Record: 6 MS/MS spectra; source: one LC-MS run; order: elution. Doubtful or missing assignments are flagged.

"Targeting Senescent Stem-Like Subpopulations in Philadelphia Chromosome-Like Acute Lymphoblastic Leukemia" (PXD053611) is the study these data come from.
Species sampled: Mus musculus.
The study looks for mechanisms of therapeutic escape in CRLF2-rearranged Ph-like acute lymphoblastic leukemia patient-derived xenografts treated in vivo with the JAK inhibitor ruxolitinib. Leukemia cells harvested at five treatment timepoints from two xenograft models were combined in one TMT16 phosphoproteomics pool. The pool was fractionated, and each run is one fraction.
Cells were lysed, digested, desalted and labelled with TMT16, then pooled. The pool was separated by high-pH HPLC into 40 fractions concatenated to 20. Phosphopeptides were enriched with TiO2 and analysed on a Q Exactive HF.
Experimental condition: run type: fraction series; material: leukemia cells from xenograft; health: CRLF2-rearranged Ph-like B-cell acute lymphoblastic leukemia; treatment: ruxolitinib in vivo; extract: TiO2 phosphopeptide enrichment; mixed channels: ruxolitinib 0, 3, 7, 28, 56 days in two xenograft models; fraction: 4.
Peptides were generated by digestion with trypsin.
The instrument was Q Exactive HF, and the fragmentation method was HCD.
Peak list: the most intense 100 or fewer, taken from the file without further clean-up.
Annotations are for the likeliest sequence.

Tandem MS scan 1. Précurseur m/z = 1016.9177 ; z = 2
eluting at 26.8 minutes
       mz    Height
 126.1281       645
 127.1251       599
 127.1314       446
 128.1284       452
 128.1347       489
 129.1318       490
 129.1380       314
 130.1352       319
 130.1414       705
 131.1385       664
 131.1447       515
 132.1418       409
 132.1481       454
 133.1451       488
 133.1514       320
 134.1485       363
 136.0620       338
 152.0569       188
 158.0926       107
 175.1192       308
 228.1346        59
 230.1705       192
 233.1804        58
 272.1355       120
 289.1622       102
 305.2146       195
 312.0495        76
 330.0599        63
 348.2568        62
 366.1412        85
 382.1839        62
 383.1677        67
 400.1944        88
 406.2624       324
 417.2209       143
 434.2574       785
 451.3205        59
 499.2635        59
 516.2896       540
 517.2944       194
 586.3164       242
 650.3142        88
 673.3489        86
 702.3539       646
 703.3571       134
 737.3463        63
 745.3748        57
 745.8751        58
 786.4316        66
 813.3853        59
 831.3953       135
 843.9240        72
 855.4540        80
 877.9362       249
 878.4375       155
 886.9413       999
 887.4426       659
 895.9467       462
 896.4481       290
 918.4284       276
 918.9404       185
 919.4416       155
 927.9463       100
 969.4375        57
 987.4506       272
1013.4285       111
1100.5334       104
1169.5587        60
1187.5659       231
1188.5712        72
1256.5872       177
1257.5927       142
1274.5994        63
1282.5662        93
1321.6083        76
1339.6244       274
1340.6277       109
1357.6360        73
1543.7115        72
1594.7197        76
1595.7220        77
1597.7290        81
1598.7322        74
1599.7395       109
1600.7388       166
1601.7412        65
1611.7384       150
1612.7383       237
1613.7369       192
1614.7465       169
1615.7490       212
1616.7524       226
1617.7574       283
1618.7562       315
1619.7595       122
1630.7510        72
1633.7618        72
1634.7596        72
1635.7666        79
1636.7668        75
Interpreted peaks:
126.1281	tag reporter
127.1251	tag reporter
127.1314	tag reporter
128.1284	tag reporter
128.1347	tag reporter
129.1318	tag reporter
129.1380	tag reporter
130.1352	tag reporter
130.1414	tag reporter
131.1385	tag reporter
131.1447	tag reporter
132.1418	tag reporter
132.1481	tag reporter
133.1451	tag reporter
133.1514	tag reporter
134.1485	tag reporter
158.0926	y1-NH3+
175.1192	y1+
272.1355	y2-NH3+
289.1622	y2+
305.2146	cleaved tag
400.1944	y3-NH3+
406.2624	a1+
417.2209	y3+
434.2574	b1+
499.2635	y4-NH3+
516.2896	y4+
517.2944	b2-CH4SO+
650.3142	b3-H3PO4+
702.3539	y6+
703.3571	y6+ isotope
737.3463	b4-H3PO4+
813.3853	y7-H2O+
831.3953	y7+
918.4284	y8+
987.4506	y9-H3PO4+
1100.5334	y10-H3PO4+
1187.5659	y11-H3PO4+
1188.5712	y11-H3PO4+ isotope
Best hit: (+304.21)-EM(+15.99)S(+79.97)SLS(+79.97)SEGEVQNR
P(correct): 80%
Next best: (+304.21)-EM(+15.99)S(+79.97)SLSS(+79.97)EGEVQNR [15%]

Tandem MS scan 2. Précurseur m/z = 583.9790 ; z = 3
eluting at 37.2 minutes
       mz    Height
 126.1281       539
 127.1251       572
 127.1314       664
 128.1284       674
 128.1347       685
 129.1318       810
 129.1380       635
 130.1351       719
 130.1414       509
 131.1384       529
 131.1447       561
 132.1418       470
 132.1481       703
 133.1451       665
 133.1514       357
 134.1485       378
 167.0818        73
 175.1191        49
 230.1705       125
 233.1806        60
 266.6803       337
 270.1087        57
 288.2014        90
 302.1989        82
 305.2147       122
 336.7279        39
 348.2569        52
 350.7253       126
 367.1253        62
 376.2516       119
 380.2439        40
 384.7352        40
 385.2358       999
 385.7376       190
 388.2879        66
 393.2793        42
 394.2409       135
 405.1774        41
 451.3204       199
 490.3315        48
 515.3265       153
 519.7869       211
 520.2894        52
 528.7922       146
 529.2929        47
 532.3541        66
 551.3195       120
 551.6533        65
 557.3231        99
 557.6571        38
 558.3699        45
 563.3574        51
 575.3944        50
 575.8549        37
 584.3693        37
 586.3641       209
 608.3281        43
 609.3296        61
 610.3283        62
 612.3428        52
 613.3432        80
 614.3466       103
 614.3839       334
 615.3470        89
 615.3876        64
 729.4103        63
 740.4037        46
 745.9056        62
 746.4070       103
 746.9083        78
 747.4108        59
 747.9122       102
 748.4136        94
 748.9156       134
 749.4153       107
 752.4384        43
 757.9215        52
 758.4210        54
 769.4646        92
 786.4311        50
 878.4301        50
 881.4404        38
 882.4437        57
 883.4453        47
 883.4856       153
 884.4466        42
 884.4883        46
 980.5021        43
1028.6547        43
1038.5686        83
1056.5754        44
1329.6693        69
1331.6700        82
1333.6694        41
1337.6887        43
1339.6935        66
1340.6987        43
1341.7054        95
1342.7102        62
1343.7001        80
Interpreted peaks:
126.1281	tag reporter
127.1251	tag reporter
127.1314	tag reporter
128.1284	tag reporter
128.1347	tag reporter
129.1318	tag reporter
129.1380	tag reporter
130.1351	tag reporter
130.1414	tag reporter
131.1384	tag reporter
131.1447	tag reporter
132.1418	tag reporter
132.1481	tag reporter
133.1451	tag reporter
133.1514	tag reporter
134.1485	tag reporter
266.6803	b2++
270.1087	int(PGD)
302.1989	b3++
305.2147	cleaved tag
348.2569	a1+
350.7253	b4++
376.2516	b1+
385.2358	b5-H3PO4++
385.7376	b5-H3PO4++ isotope
451.3204	y1+
515.3265	b2-NH3+
519.7869	b8-H3PO4++
520.2894	b8-H3PO4++ isotope
532.3541	b2+
551.3195	precursor-H3PO4+++
551.6533	precursor-H3PO4+++ isotope
575.3944	a3+
586.3641	b3-NH3+
614.3839	y2+
615.3876	y2+ isotope
729.4103	y3+
769.4646	b5-H3PO4+
786.4311	y4+
883.4856	y5+
884.4883	y5+ isotope
1038.5686	b8-H3PO4+
Best hit: (+304.21)-ARAPS(+79.97)PGDYK(+304.21)
P(correct): 99%

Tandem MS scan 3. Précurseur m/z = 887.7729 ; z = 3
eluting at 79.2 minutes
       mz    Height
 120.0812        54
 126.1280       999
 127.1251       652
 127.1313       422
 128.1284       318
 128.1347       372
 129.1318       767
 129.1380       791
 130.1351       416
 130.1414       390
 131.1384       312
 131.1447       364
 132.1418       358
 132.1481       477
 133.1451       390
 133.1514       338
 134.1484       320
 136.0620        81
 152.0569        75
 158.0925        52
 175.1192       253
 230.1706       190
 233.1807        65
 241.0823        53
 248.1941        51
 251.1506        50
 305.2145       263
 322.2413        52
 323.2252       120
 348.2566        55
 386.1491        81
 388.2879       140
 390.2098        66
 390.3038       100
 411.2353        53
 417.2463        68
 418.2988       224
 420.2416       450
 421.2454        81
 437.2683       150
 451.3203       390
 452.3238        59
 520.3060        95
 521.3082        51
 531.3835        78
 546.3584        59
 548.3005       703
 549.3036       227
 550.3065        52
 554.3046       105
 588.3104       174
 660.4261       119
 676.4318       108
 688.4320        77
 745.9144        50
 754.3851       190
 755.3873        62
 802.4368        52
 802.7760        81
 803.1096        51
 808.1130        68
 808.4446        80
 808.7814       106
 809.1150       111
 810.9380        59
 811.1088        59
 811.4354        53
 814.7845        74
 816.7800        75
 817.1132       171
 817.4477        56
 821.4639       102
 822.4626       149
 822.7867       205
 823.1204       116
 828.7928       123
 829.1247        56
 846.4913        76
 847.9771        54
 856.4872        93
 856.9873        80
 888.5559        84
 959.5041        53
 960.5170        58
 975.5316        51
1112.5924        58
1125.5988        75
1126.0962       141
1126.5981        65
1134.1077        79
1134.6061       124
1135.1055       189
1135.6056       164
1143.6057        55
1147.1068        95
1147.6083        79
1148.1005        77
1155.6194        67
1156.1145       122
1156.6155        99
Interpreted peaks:
126.1280	tag reporter
127.1251	tag reporter
127.1313	tag reporter
128.1284	tag reporter
128.1347	tag reporter
129.1318	tag reporter
129.1380	tag reporter
130.1351	tag reporter
130.1414	tag reporter
131.1384	tag reporter
131.1447	tag reporter
132.1418	tag reporter
132.1481	tag reporter
133.1451	tag reporter
133.1514	tag reporter
134.1484	tag reporter
158.0925	y1-NH3+
175.1192	y1+
305.2145	cleaved tag
390.2098	y3+
390.3038	a1+
418.2988	b1+
531.3835	b2+
588.3104	y5+
660.4261	b3+
754.3851	y7-H3PO4+
755.3873	y7-H3PO4+ isotope
846.4913	b5+
856.4872	b12-H3PO4++
856.9873	b12-H3PO4++ isotope
975.5316	b6+
Best hit: (+304.21)-LLEGEEERLRLS(+79.97)PS(+79.97)PTSQR
P(correct): 98%

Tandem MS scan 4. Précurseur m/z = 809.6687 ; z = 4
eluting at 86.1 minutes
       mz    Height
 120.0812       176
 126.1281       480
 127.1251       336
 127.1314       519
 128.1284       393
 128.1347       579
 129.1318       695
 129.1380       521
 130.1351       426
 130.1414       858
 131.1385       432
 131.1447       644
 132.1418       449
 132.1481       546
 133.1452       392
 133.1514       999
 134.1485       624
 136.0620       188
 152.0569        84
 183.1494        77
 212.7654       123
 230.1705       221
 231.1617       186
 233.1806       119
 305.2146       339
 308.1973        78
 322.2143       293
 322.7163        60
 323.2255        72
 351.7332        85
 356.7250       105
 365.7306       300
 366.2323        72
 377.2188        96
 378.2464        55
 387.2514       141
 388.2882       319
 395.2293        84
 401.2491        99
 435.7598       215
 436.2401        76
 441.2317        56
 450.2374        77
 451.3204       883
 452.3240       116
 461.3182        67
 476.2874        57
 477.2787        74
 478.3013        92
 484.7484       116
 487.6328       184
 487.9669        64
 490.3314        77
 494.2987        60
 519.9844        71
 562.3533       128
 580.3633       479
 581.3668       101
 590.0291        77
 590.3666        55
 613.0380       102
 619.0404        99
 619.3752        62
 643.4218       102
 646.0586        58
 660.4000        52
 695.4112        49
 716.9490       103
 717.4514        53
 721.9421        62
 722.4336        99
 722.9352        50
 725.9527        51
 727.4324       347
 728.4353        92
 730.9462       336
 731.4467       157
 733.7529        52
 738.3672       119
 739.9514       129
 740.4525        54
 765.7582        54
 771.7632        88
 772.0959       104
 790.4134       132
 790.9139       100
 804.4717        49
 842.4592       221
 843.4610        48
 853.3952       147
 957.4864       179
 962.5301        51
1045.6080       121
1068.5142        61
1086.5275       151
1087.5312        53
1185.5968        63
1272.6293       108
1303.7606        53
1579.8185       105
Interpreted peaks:
120.0812	imm. F
126.1281	tag reporter
127.1251	tag reporter
127.1314	tag reporter
128.1284	tag reporter
128.1347	tag reporter
129.1318	tag reporter
129.1380	tag reporter
130.1351	tag reporter
130.1414	tag reporter
131.1385	tag reporter
131.1447	tag reporter
132.1418	tag reporter
132.1481	tag reporter
133.1452	tag reporter
133.1514	tag reporter
134.1485	tag reporter
231.1617	b1++
305.2146	cleaved tag
308.1973	int(PPL)
322.2143	b3-H3PO4++
322.7163	b3-H3PO4++ isotope
365.7306	b4-H3PO4++
366.2323	b4-H3PO4++ isotope
395.2293	int(PPLS)
401.2491	b5-H3PO4++
441.2317	b5-H2O++
450.2374	b5++
451.3204	y1+
452.3240	y1+ isotope
461.3182	b1+
484.7484	b6-H3PO4++
490.3314	int(GK(+304.21))
494.2987	int(PPLSV)
562.3533	y2-H2O+
580.3633	y2+
581.3668	y2+ isotope
643.4218	b3-H3PO4+
727.4324	y3+
728.4353	y3+ isotope
790.4134	y11++
790.9139	y11++ isotope
842.4592	y4+
843.4610	y4+ isotope
957.4864	y5+
1068.5142	y6-H2O+
1086.5275	y6+
1087.5312	y6+ isotope
1185.5968	y7+
1272.6293	y8+
1579.8185	y11+
Best hit: (+304.21)-RLS(+79.97)SAS(+79.97)TGK(+304.21)PPLSVEDDFEK(+304.21)
P(correct): 75%
Next best: (+304.21)-RLSS(+79.97)AS(+79.97)TGK(+304.21)PPLSVEDDFEK(+304.21) [20%]

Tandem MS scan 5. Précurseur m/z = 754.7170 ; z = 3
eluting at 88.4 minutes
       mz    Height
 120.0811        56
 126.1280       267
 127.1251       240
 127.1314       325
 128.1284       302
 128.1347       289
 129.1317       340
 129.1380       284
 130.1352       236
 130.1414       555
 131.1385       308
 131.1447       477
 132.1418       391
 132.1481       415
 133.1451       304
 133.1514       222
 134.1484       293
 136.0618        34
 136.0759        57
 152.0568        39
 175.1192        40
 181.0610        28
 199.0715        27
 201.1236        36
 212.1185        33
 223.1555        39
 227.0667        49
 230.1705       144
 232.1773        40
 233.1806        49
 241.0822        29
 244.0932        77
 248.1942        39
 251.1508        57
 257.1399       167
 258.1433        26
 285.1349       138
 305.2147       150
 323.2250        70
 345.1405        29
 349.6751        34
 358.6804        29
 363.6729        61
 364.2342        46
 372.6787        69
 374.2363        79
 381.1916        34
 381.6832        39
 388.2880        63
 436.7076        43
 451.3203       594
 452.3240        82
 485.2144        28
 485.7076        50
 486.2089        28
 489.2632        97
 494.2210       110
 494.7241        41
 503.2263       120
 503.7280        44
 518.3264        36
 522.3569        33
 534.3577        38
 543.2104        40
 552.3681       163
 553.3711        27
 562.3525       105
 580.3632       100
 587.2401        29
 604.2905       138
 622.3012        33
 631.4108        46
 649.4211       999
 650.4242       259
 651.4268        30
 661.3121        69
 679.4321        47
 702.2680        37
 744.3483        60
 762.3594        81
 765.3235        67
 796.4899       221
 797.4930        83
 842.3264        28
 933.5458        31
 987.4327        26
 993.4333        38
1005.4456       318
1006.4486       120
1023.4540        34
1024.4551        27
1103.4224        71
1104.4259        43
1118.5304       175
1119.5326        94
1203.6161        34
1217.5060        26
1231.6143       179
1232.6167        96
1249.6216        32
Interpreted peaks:
120.0811	imm. F
126.1280	tag reporter
127.1251	tag reporter
127.1314	tag reporter
128.1284	tag reporter
128.1347	tag reporter
129.1317	tag reporter
129.1380	tag reporter
130.1352	tag reporter
130.1414	tag reporter
131.1385	tag reporter
131.1447	tag reporter
132.1418	tag reporter
132.1481	tag reporter
133.1451	tag reporter
133.1514	tag reporter
134.1484	tag reporter
223.1555	int(LH-CO)
244.0932	int(QD)
251.1508	int(LH)
257.1399	int(HF-CO)
258.1433	int(HF-CO) isotope
285.1349	int(HF)
305.2147	cleaved tag
345.1405	int(TQD)
364.2342	int(LLH)
451.3203	y1+
452.3240	y1+ isotope
489.2632	b2-H3PO4+
534.3577	y2-H2O+
552.3681	y2+
553.3711	y2+ isotope
580.3632	y7++
587.2401	b2+
604.2905	b3-H3PO4+
631.4108	y3-H2O+
649.4211	y3+
650.4242	y3+ isotope
651.4268	y3+ 2nd isotope
661.3121	b4-H3PO4+
702.2680	b3+
762.3594	b5-H3PO4+
796.4899	y4+
797.4930	y4+ isotope
842.3264	b5-H2O+
933.5458	y5+
1005.4456	b7-H3PO4+
1006.4486	b7-H3PO4+ isotope
1103.4224	b7+
1104.4259	b7+ isotope
1118.5304	b8-H3PO4+
1119.5326	b8-H3PO4+ isotope
1231.6143	b9-H3PO4+
1232.6167	b9-H3PO4+ isotope
Best hit: (+304.21)-S(+79.97)DDGTQDLLHFPTK(+304.21)
P(correct): 99%

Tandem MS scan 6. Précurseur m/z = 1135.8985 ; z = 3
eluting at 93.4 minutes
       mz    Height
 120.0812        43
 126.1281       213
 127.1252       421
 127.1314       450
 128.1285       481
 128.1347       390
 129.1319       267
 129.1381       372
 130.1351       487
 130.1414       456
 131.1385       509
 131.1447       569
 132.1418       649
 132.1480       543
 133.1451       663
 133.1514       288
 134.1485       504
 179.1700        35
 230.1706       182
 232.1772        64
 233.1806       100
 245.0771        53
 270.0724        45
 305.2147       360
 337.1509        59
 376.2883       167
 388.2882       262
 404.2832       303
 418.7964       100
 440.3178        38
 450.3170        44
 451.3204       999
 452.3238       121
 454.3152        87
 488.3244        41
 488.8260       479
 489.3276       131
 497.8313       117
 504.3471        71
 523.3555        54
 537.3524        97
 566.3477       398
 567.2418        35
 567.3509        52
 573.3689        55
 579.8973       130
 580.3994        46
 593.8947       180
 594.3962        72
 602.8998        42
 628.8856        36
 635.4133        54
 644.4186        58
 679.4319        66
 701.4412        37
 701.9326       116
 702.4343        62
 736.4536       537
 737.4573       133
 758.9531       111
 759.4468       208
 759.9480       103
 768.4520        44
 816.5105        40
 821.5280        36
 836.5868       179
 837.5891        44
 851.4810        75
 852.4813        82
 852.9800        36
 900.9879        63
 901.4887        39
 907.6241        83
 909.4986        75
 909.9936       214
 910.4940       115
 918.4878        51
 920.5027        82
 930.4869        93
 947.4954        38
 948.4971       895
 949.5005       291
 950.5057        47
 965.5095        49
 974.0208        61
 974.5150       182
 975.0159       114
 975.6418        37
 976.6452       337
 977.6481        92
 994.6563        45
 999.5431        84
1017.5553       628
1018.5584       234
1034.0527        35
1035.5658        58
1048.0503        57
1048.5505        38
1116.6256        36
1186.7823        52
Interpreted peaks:
120.0812	imm. F
126.1281	tag reporter
127.1252	tag reporter
127.1314	tag reporter
128.1285	tag reporter
128.1347	tag reporter
129.1319	tag reporter
129.1381	tag reporter
130.1351	tag reporter
130.1414	tag reporter
131.1385	tag reporter
131.1447	tag reporter
132.1418	tag reporter
132.1480	tag reporter
133.1451	tag reporter
133.1514	tag reporter
134.1485	tag reporter
245.0771	int(ED)
305.2147	cleaved tag
376.2883	a1+
404.2832	b1+
418.7964	b2++
451.3204	y1+
452.3238	y1+ isotope
454.3152	b3++
488.8260	b4-H3PO4++
489.3276	b4-H3PO4++ isotope
504.3471	int(K(+304.21)A)
537.3524	b5-H3PO4++
566.3477	y2+
567.3509	y2+ isotope
593.8947	b6-H3PO4++
594.3962	b6-H3PO4++ isotope
644.4186	b7-H3PO4++
679.4319	y3+
701.4412	b8-H3PO4++
736.4536	y4+
737.4573	y4+ isotope
758.9531	b9-H3PO4++
836.5868	b2+
837.5891	b2+ isotope
851.4810	y5+
852.4813	y5+ isotope
907.6241	b3+
909.4986	b12-H3PO4++
920.5027	y6-H3PO4+
974.0208	b13-H3PO4++
976.6452	b4-H3PO4+
977.6481	b4-H3PO4+ isotope
1017.5553	y7-H3PO4+
1018.5584	y7-H3PO4+ isotope
1116.6256	y8-H3PO4+
1186.7823	b6-H3PO4+
Best hit: (+304.21)-VK(+304.21)AS(+79.97)PITNDGEDEFVPS(+79.97)DGLDK(+304.21)
P(correct): 99%